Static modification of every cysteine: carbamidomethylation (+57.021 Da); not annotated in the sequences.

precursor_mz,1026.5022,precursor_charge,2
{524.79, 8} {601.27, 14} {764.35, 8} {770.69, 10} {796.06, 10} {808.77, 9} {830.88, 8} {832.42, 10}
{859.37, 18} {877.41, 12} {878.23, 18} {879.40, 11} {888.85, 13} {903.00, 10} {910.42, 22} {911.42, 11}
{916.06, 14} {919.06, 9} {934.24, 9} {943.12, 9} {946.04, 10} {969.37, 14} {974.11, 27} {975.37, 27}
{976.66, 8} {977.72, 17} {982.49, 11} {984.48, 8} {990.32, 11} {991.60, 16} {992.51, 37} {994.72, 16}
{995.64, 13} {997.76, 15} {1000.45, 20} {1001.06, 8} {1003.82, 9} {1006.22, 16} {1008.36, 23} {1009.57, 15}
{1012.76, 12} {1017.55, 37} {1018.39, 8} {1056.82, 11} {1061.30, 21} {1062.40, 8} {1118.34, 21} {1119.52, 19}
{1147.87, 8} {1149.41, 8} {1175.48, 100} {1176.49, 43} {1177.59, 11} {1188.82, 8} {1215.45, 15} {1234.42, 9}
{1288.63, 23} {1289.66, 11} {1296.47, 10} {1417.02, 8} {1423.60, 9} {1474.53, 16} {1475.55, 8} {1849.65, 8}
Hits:
#1 YLN(deam)GEWLGGSDEGQTLAIK 0.95
PTMs: deamidation on N3
Molecular formula: C91H138N22O32
Monoisotopic mass: 2050.9848 Da
Explained intensity: 34%
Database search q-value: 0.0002
Peak assignments: b6 = 764.35, y16++ = 830.88, y8 = 859.37, b7 = 877.41, b8 = 934.24, p-H2O++ = 1017.55, y10 or b10-NH3 = 1061.30, y11 = 1118.34, y12 = 1175.48, y12 M+1 = 1176.49, y13 = 1288.63, y13 M+1 = 1289.66, y14 = 1474.53, y14 M+1 = 1475.55

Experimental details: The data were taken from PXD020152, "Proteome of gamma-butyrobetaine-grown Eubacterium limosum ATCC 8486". Sample source (organism): Eubacterium limosum. Sample details: strain: ATCC 8486; genome: CP019962.1; material: cells; treatment: gamma-butyrobetaine as growth substrate; dose: 50 mM; medium: defined anaerobic low salt medium. The digesting enzyme was trypsin. Recorded on Orbitrap Fusion. Fragment tolerance: 0.5 m/z.